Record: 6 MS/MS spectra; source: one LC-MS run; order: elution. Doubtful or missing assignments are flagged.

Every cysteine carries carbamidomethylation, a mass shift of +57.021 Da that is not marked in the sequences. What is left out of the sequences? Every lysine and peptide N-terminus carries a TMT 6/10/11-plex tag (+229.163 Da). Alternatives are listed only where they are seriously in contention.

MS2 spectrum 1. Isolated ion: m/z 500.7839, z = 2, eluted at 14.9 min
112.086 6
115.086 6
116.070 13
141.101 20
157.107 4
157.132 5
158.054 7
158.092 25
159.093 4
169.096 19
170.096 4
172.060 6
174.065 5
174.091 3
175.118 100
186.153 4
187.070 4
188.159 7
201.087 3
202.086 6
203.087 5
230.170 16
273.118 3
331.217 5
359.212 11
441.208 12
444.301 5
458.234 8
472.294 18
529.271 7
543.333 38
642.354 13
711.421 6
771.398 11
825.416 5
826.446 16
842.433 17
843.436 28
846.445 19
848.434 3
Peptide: ELAPADR (confidence 0.98)
Matched intensity: 68%
Protein match: Cytochrome f (petA, A0A0S2IDG2)
Cleavage: one end was not made by the enzyme
Ion assignments:
112.086 6 imm(R-NH3)
115.086 6 none
116.070 13 none
141.101 20 int. AP-CO
157.107 4 y1-H2O
157.132 5 none
158.054 7 none
158.092 25 y1-NH3
159.093 4 none
169.096 19 int. AP
170.096 4 none
172.060 6 none
174.065 5 none
174.091 3 none
175.118 100 y1
186.153 4 none
187.070 4 int. AD
188.159 7 none
201.087 3 none
202.086 6 none
203.087 5 none
230.170 16 cleaved tag
273.118 3 y2-NH3
331.217 5 a1
359.212 11 b1
441.208 12 y4-NH3
444.301 5 a2
458.234 8 y4
472.294 18 b2
529.271 7 y5
543.333 38 b3
642.354 13 y6
711.421 6 b5
771.398 11 none
825.416 5 none
826.446 16 b6
842.433 17 none
843.436 28 none
846.445 19 none
848.434 3 none

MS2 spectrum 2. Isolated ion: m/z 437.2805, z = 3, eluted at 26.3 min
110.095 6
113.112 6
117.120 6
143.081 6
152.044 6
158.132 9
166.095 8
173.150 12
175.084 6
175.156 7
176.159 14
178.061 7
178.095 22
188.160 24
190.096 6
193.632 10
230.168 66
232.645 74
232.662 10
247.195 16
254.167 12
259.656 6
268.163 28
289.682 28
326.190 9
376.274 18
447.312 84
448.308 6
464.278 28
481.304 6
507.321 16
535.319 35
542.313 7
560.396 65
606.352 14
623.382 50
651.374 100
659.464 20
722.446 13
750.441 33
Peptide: HPALLTAK selected as M+1 (confidence 0.70)
Ion assignments:
110.095 6 none
113.112 6 none
117.120 6 none
143.081 6 none
152.044 6 none
158.132 9 none
166.095 8 none
173.150 12 none
175.084 6 none
175.156 7 none
176.159 14 none
178.061 7 none
178.095 22 none
188.160 24 none
190.096 6 none
193.632 10 none
230.168 66 cleaved tag
232.645 74 b2++
232.662 10 none
247.195 16 none
254.167 12 none
259.656 6 none
268.163 28 b3++
289.682 28 none
326.190 9 none
376.274 18 y1
447.312 84 y2
448.308 6 none
464.278 28 b2
481.304 6 none
507.321 16 a3
535.319 35 b3
542.313 7 none
560.396 65 none
606.352 14 none
623.382 50 none
651.374 100 none
659.464 20 none
722.446 13 none
750.441 33 none

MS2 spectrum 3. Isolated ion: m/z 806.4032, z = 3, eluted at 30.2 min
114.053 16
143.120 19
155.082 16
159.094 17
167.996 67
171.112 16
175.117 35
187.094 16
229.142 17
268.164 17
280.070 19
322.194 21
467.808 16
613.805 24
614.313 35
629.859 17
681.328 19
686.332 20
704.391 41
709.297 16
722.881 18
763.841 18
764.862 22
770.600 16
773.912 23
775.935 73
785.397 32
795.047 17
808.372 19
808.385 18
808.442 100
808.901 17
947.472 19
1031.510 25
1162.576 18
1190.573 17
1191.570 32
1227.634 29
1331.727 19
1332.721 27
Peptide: FVPEVSCSRCVNNFDK selected as M+1 (confidence 0.45); or QGWAQMPDHDRKEM(ox)GR selected as M+1 (confidence 0.05); or FVPEVSCSRCVN(deam)NFDK (confidence 0.05); or FVPEVSCSRCVNN(deam)FDK (confidence 0.05)
Ion assignments (top candidate):
114.053 16 none
143.120 19 none
155.082 16 none
159.094 17 none
167.996 67 none
171.112 16 none
175.117 35 none
187.094 16 none
229.142 17 none
268.164 17 none
280.070 19 none
322.194 21 none
467.808 16 none
613.805 24 none
614.313 35 none
629.859 17 none
681.328 19 none
686.332 20 none
704.391 41 none
709.297 16 none
722.881 18 none
763.841 18 none
764.862 22 y10++
770.600 16 none
773.912 23 none
775.935 73 none
785.397 32 none
795.047 17 none
808.372 19 none
808.385 18 y11++
808.442 100 none
808.901 17 none
947.472 19 none
1031.510 25 none
1162.576 18 none
1190.573 17 none
1191.570 32 none
1227.634 29 none
1331.727 19 none
1332.721 27 none

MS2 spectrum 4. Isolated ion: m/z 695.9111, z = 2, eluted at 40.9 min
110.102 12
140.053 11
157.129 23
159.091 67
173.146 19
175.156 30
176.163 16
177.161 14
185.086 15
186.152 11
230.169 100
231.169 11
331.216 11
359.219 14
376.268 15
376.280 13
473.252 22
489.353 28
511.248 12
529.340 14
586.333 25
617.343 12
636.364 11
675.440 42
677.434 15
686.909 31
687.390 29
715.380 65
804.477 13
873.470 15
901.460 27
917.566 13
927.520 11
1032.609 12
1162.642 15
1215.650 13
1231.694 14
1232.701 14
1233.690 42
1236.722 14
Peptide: ENLEWLK selected as M+1 (confidence 0.99)
Matched intensity: 58%
Protein match: 26S proteasome non-ATPase regulatory subunit 1 homolog (HaLaN_17788, A0A699ZNY0)
Ion assignments:
110.102 12 none
140.053 11 none
157.129 23 none
159.091 67 imm(W)
173.146 19 none
175.156 30 none
176.163 16 none
177.161 14 none
185.086 15 none
186.152 11 none
230.169 100 cleaved tag
231.169 11 none
331.216 11 a1
359.219 14 b1
376.268 15 none
376.280 13 y1
473.252 22 b2
489.353 28 y2
511.248 12 none
529.340 14 none
586.333 25 b3
617.343 12 none
636.364 11 none
675.440 42 y3
677.434 15 none
686.909 31 precursor-NH3++
687.390 29 a4
715.380 65 b4
804.477 13 y4
873.470 15 a5
901.460 27 b5
917.566 13 y5
927.520 11 none
1032.609 12 none
1162.642 15 none
1215.650 13 none
1231.694 14 none
1232.701 14 none
1233.690 42 none
1236.722 14 none

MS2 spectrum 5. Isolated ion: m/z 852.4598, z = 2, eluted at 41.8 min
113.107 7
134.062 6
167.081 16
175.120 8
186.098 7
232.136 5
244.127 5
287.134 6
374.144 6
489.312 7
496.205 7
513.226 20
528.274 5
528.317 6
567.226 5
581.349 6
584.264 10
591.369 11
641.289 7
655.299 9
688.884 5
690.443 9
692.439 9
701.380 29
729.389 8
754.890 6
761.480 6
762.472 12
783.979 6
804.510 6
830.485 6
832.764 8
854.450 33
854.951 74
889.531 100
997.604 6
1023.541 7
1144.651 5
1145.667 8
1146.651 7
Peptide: FITVAQPSAQEAAAA (confidence 0.75)
Ion assignments:
113.107 7 none
134.062 6 none
167.081 16 none
175.120 8 none
186.098 7 none
232.136 5 none
244.127 5 none
287.134 6 int. SAQ
374.144 6 none
489.312 7 none
496.205 7 none
513.226 20 int. PSAQE
528.274 5 none
528.317 6 none
567.226 5 none
581.349 6 none
584.264 10 int. PSAQEA
591.369 11 b3
641.289 7 none
655.299 9 none
688.884 5 none
690.443 9 b4
692.439 9 none
701.380 29 none
729.389 8 none
754.890 6 none
761.480 6 b5
762.472 12 none
783.979 6 none
804.510 6 none
830.485 6 none
832.764 8 none
854.450 33 none
854.951 74 none
889.531 100 b6
997.604 6 none
1023.541 7 none
1144.651 5 b9
1145.667 8 none
1146.651 7 none

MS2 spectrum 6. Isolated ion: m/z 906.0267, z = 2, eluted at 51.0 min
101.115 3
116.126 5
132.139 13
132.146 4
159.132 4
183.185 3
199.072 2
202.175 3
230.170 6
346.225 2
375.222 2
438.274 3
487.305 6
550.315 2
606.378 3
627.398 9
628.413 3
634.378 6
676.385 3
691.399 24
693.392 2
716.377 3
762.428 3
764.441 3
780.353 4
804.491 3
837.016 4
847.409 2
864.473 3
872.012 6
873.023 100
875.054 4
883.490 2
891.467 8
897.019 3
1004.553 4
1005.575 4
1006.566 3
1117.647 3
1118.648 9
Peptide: GSIFQELLPAM(ox)K selected as M+3 (confidence 0.99)
Matched intensity: 31%
Ion assignments:
101.115 3 none
116.126 5 none
132.139 13 none
132.146 4 none
159.132 4 none
183.185 3 none
199.072 2 none
202.175 3 none
230.170 6 cleaved tag
346.225 2 a2
375.222 2 none
438.274 3 none
487.305 6 b3
550.315 2 none
606.378 3 a4
627.398 9 y4-CH4SO
628.413 3 none
634.378 6 b4
676.385 3 none
691.399 24 y4
693.392 2 none
716.377 3 none
762.428 3 b5
764.441 3 none
780.353 4 none
804.491 3 y5
837.016 4 none
847.409 2 none
864.473 3 none
872.012 6 none
873.023 100 none
875.054 4 none
883.490 2 none
891.467 8 b6
897.019 3 none
1004.553 4 b7
1005.575 4 none
1006.566 3 none
1117.647 3 b8
1118.648 9 b8 isotope

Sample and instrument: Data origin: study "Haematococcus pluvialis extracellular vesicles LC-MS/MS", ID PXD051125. Conditions of this sample: organism: Haematococcus pluvialis; material: extracellular vesicles from culture medium; treatment: high light (350 µmol/m2/s) and sodium acetate (45 mM) stress; extract: exosome protein extraction kit, tryptic peptides; method: TMT labelling, HPLC fractionation, LC-MS/MS. The protein sample was treated with trypsin for digestion.